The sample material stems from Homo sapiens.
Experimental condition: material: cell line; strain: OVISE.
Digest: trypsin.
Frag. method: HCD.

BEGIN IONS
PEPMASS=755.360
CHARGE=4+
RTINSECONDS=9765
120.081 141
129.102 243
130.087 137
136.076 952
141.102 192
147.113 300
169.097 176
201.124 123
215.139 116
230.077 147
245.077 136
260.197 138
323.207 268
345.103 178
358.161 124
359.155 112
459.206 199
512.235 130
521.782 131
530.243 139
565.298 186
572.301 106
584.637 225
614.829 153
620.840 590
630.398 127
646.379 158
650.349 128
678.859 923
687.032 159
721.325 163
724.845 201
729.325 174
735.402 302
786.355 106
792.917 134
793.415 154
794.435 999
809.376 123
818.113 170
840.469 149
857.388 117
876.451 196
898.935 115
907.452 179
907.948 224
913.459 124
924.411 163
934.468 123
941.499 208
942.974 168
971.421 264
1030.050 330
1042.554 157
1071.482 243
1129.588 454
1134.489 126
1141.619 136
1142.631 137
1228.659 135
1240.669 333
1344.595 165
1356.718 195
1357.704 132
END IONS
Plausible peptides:
1. VGDSPC[+57.0215]LGAGGYADNDIGAVSTTGHGESILK, 99%
PTMs: carbamidomethylation on C6
Elemental formula: C126H200N36O48S
Bonds covered: 19 of 30
From protein: Isoaspartyl peptidase/L-asparaginase (ASRGL1, Q7L266)
Location: 197-227
Protein's organism: Homo sapiens
Measured neutral mass: 3017.411 Da
Stretches of unproven order: V1-S4, P5-L7, D14-N15, G24-H25, G26-I29
Assignments: 129.102 a2+, 130.087 y1-NH3+, 136.076 imm. Y, 147.113 y1+, 201.124 int SI, 230.077 int DN, 260.197 y2+, 345.103 int DND, 359.155 b4+, 521.782 y10++, 565.298 y11++, 614.829 y12++, 646.379 y6+, 650.349 y13++, 678.859 y14++, 729.325 b7+, 735.402 y15++, 786.355 b8+, 792.917 y16++, 793.415 y16++ isotope, 840.469 y8+, 857.388 b9+, 898.935 y18-NH3++, 907.452 y18++, 907.948 y18++ isotope, 934.468 y19-NH3++, 941.499 y9+, 942.974 y19++, 971.421 b11+, 1042.554 y10+, 1129.588 y11+, 1134.489 b12+, 1228.659 y12+, 1356.718 y14+